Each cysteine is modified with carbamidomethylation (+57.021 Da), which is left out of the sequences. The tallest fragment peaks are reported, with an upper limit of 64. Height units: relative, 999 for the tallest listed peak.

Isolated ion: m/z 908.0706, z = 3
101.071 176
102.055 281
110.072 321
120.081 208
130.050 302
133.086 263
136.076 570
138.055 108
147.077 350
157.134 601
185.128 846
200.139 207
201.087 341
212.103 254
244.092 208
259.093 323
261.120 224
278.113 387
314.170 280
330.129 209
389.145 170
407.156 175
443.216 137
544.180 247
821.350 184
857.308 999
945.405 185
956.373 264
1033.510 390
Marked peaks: [(101.071, "immonium Q"), (102.055, "immonium E"), (110.072, "immonium H"), (130.050, "y1-NH3"), (136.076, "immonium Y"), (147.077, "y1"), (157.134, "a2"), (185.128, "b2"), (201.087, "internal-AE"), (212.103, "internal-PN"), (244.092, "y2-NH3"), (259.093, "internal-EE"), (261.120, "y2"), (278.113, "internal-YN"), (314.170, "b3"), (330.129, "internal-AEE"), (389.145, "internal-EYN-H2O"), (407.156, "internal-EYN"), (443.216, "b4"), (857.308, "y7"), (945.405, "y16^2"), (956.373, "y8")]
Top hit: LAEEYNIPNENTQHLVPTDTCNQ + a sodium ion in place of a proton (+21.982 Da) (site open), 40%
Observed mass: 2721.190 Da

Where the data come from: The sample was sourced from Rattus norvegicus. Conditions of this sample: method: nanoLC-MS/MS, data-dependent acquisition, label-free. Peptides were produced with trypsin as the protease.